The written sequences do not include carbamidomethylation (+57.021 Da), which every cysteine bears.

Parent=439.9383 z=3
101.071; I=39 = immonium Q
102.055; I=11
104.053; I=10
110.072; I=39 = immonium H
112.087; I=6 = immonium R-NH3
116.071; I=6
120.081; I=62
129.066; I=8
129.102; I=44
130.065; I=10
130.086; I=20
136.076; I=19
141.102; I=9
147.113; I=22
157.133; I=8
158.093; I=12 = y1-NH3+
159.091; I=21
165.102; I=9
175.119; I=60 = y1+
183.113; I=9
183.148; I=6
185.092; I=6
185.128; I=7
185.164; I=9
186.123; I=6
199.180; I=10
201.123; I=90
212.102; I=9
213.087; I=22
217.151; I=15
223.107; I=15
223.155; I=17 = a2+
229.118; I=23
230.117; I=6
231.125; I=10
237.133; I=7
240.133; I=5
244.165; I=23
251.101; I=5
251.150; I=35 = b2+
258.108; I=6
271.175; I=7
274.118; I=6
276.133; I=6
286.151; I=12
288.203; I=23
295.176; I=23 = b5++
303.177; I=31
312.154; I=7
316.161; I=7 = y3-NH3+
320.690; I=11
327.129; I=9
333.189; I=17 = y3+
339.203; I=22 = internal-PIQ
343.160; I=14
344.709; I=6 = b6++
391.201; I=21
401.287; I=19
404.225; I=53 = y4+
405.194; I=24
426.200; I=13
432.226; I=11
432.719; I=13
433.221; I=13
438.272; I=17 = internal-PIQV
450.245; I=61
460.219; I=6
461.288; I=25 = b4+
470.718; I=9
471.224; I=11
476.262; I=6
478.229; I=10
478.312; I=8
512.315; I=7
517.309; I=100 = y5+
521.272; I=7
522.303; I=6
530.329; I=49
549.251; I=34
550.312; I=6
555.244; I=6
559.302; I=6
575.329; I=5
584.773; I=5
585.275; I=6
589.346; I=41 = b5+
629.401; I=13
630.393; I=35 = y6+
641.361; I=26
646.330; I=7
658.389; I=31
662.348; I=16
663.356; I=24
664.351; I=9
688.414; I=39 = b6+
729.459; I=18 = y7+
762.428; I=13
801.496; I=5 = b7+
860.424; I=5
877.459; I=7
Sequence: HIPIQVILATGR, probability 0.99
Modifications: none
Molecular formula: C60H104N18O15
Mass error: +0.2 ppm
Share of listed intensity explained: 34%
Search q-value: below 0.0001
Neutral mass: 1316.793 Da

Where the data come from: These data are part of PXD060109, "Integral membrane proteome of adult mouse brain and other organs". This one is from Mus musculus. Experimental condition: genotype: wild type; material: kidney; extract: integral membrane fraction (carbonate-extracted); time: adult. Protein cleavage by trypsin.